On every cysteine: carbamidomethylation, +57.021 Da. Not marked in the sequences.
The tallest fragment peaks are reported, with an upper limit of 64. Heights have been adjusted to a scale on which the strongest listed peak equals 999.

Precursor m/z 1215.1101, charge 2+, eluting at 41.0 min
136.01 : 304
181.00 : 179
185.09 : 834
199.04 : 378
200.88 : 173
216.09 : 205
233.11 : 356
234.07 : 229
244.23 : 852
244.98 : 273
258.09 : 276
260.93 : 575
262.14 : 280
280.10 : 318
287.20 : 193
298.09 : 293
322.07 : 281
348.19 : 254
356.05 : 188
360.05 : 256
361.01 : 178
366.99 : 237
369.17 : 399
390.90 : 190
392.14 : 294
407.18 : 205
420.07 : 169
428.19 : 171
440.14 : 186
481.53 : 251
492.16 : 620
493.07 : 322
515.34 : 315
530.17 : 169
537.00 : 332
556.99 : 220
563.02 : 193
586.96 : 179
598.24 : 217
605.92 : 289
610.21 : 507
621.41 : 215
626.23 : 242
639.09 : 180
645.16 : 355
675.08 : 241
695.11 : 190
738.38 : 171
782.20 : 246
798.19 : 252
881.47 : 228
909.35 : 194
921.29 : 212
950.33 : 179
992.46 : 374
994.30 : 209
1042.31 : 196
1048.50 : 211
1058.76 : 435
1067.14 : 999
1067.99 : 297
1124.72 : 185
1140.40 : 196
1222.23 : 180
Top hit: AILPYVENFENFAQTAEGIFR (prob. 90%)
Mods: none; Elemental formula: C113H165N27O33; Monoisotopic mass: 2428.2063 Da; Precursor mass error: -0.3 ppm; Intensity explained: 18%; Protein: Exocyst complex component 1 (Sec3, Q9VVG4); Observed mass: 2428.206 Da
Peaks accounted for: 185.09 [b_2], 492.16 [y_4], 992.46 [y_9], 280.10 [b_3-18], 136.01 [immonium Y], 298.09 [b_3], 322.07 [y_2], 921.29 [y_8], 530.17 [a_5]

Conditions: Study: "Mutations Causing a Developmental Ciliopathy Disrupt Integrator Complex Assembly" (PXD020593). The study's record names Drosophila melanogaster and Homo sapiens. Sample conditions: strain: S2. Proteins were subjected to digestion with trypsin. Recorded on Orbitrap Fusion. MS2 resolution: low (0.5 m/z tolerance).